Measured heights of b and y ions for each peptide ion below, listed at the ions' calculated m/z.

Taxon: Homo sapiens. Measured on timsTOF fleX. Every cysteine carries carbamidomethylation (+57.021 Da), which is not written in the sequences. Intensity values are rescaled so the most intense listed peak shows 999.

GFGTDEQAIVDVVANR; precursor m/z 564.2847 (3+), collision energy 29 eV
MZ = 772.431 | int = 205 | id = y7
MZ = 806.332 | int = 215 | id = b8
MZ = 885.515 | int = 121 | id = y8
MZ = 919.416 | int = 999 | id = b9
MZ = 956.552 | int = 373 | id = y9
MZ = 1018.484 | int = 187 | id = b10
MZ = 1084.611 | int = 439 | id = y10

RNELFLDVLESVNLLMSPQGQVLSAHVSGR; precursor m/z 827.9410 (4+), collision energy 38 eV
MZ = 765.402 | int = 394 | id = b13^2
MZ = 888.457 | int = 379 | id = b7
MZ = 890.480 | int = 893 | id = y17^2
MZ = 947.502 | int = 620 | id = y18^2
MZ = 987.522 | int = 923 | id = b17^2
MZ = 987.526 | int = 711 | id = b8
MZ = 997.036 | int = 333 | id = y19^2
MZ = 1040.552 | int = 863 | id = y20^2
MZ = 1100.610 | int = 318 | id = b9
MZ = 1105.073 | int = 863 | id = y21^2
MZ = 1110.601 | int = 999 | id = y11
MZ = 1161.615 | int = 515 | id = y22^2
MZ = 1268.663 | int = 151 | id = y24^2

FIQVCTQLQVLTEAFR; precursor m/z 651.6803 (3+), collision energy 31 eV
MZ = 623.315 | int = 847 | id = y5
MZ = 835.467 | int = 797 | id = y7
MZ = 877.424 | int = 493 | id = b7
MZ = 903.483 | int = 658 | id = y15^2
MZ = 963.526 | int = 999 | id = y8
MZ = 990.508 | int = 531 | id = b8
MZ = 1076.610 | int = 215 | id = y9
MZ = 1118.566 | int = 126 | id = b9

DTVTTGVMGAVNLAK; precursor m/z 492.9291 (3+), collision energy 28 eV
MZ = 674.336 | int = 906 | id = b7
MZ = 862.398 | int = 160 | id = b9
MZ = 933.435 | int = 546 | id = b10
MZ = 959.534 | int = 999 | id = y10
MZ = 1161.630 | int = 306 | id = y12

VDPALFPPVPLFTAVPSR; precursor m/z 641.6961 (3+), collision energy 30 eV
MZ = 837.451 | int = 338 | id = b8
MZ = 854.993 | int = 661 | id = y16^2
MZ = 890.509 | int = 872 | id = y8
MZ = 936.519 | int = 703 | id = b9
MZ = 987.562 | int = 999 | id = y9
MZ = 1183.683 | int = 746 | id = y11

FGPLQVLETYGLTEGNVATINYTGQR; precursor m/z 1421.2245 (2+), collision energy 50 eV
MZ = 851.437 | int = 999 | id = y7
MZ = 884.488 | int = 758 | id = b8
MZ = 952.485 | int = 419 | id = y8
MZ = 985.535 | int = 725 | id = b9
MZ = 1023.522 | int = 564 | id = y9
MZ = 1122.590 | int = 210 | id = y10

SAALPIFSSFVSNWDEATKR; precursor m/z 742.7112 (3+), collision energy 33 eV
MZ = 893.942 | int = 644 | id = y15^2
MZ = 942.468 | int = 340 | id = y16^2
MZ = 999.010 | int = 999 | id = y17^2
MZ = 1019.490 | int = 407 | id = y8
MZ = 1034.529 | int = 614 | id = y18^2
MZ = 1106.522 | int = 318 | id = y9
MZ = 1205.591 | int = 355 | id = y10
MZ = 1207.636 | int = 215 | id = b12

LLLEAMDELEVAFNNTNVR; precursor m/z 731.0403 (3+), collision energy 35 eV
MZ = 864.432 | int = 782 | id = y7
MZ = 915.449 | int = 253 | id = b8
MZ = 935.469 | int = 253 | id = y8
MZ = 1028.533 | int = 277 | id = b9
MZ = 1034.538 | int = 999 | id = y9
MZ = 1157.576 | int = 602 | id = b10

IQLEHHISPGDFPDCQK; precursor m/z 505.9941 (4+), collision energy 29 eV
MZ = 436.243 | int = 106 | id = b7^2
MZ = 532.229 | int = 521 | id = y9^2
MZ = 632.287 | int = 298 | id = y11^2
MZ = 647.282 | int = 617 | id = y5
MZ = 794.350 | int = 287 | id = y6
MZ = 871.478 | int = 446 | id = b7
MZ = 954.439 | int = 404 | id = y16^2
MZ = 958.510 | int = 999 | id = b8
MZ = 1063.451 | int = 276 | id = y9

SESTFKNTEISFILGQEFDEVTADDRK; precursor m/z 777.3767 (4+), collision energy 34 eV
MZ = 680.325 | int = 324 | id = b6
MZ = 811.886 | int = 620 | id = y14^2
MZ = 868.429 | int = 592 | id = y15^2
MZ = 895.416 | int = 333 | id = b8
MZ = 933.464 | int = 240 | id = y8
MZ = 941.963 | int = 999 | id = y16^2
MZ = 985.479 | int = 435 | id = y17^2
MZ = 1024.458 | int = 638 | id = b9
MZ = 1042.021 | int = 472 | id = y18^2
MZ = 1048.491 | int = 92 | id = y9
MZ = 1224.574 | int = 102 | id = b11